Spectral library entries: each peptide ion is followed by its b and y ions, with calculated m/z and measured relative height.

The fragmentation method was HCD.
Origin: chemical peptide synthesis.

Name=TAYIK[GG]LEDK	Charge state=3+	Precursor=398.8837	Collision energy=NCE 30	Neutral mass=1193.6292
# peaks
{147.113, 36%} y1
{173.092, 78%} b2
{262.140, 68%} y2
{336.155, 33%} b3
{346.192, 2%} b5++
{373.706, 7%} y5++
{391.182, 38%} y3
{430.248, 19%} y6++
{449.239, 5%} b4
{467.256, 3%} b7++
{504.266, 100%} y4
{511.779, 9%} y7++
{691.377, 4%} b5
{746.404, 91%} y5
{859.488, 32%} y6
{1022.552, 2%} y7

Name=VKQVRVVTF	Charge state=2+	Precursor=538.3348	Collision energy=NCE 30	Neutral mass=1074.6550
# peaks
{166.086, 17%} y1
{228.171, 23%} b2
{267.134, 31%} y2
{355.737, 7%} b6++
{356.229, 10%} b3
{405.271, 13%} b7++
{455.795, 17%} b8++
{488.801, 45%} y8++
{611.399, 5%} b5
{621.372, 7%} y5
{710.467, 8%} b6
{720.440, 19%} y6
{809.536, 23%} b7
{848.499, 100%} y7
{910.583, 6%} b8
{976.594, 5%} y8

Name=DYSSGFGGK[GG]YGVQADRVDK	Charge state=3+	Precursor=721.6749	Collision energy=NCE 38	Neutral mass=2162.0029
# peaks
{147.113, 15%} y1
{262.140, 11%} y2
{279.098, 47%} b2
{366.130, 11%} b3
{517.309, 41%} y4
{575.796, 2%} y10++
{632.336, 19%} y5
{696.865, 14%} y11++
{703.373, 59%} y6
{725.376, 9%} y12++
{753.887, 18%} y13++
{827.421, 7%} y14++
{831.432, 67%} y7
{855.932, 9%} y15++
{899.448, 4%} y16++
{930.500, 17%} y8
{942.964, 7%} y17++
{987.522, 100%} y9
{1150.585, 84%} y10
{1392.723, 6%} y11
{1449.745, 6%} y12
{1506.766, 11%} y13

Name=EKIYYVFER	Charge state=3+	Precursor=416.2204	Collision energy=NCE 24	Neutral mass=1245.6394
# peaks
{175.119, 10%} y1
{226.119, 9%} y3++
{258.145, 2%} b2
{275.653, 3%} y4++
{304.162, 15%} y2
{371.229, 2%} b3
{451.230, 100%} y3
{534.292, 6%} b4
{550.298, 27%} y4
{697.356, 14%} b5
{713.362, 3%} y5
{796.424, 2%} b6